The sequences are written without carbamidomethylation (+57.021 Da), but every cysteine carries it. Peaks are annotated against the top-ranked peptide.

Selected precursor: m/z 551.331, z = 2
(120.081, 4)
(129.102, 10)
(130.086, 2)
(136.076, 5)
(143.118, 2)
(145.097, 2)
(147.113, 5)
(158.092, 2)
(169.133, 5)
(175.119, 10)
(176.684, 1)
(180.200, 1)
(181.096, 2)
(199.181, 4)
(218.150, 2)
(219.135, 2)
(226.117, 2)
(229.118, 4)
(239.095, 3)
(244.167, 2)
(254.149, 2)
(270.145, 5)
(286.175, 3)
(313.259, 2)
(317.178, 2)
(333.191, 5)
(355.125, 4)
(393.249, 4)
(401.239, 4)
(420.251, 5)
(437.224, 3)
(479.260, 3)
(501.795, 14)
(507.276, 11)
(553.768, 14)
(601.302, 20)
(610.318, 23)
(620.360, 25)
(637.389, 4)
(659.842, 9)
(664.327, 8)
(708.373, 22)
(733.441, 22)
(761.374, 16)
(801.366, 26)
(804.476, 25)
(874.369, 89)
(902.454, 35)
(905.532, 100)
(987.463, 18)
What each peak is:
y1 147.11
y2 218.15
y4 420.25
y5 507.28
y6 620.36
y7 733.44
y8 804.48
y9 905.53
y10++ 501.80
y1-H2O 129.10
y1-NH3 130.09
a2 169.13
internal PTA 270.15
internal TAI 286.18
Shortlist:
- VPTAILSTTAK [firm]
Monoisotopic mass: 1100.6441 Da | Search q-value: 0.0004 | From protein: 26S proteasome non-ATPase regulatory subunit 1 homolog (CHLRE_17g727950v5, A0A2K3CQS9) | Species: Chlamydomonas reinhardtii | Precursor neutral mass: 1100.647 Da

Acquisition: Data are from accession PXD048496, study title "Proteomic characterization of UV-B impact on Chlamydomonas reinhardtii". Organism: Chlamydomonas reinhardtii. Recorded for this sample: material: cells, membrane-enriched pellet; treatment: control (UV-B blocked); time: 16 h; medium: High Salt Medium. The protease here was trypsin. The experiment used Q Exactive HF as its mass spectrometer.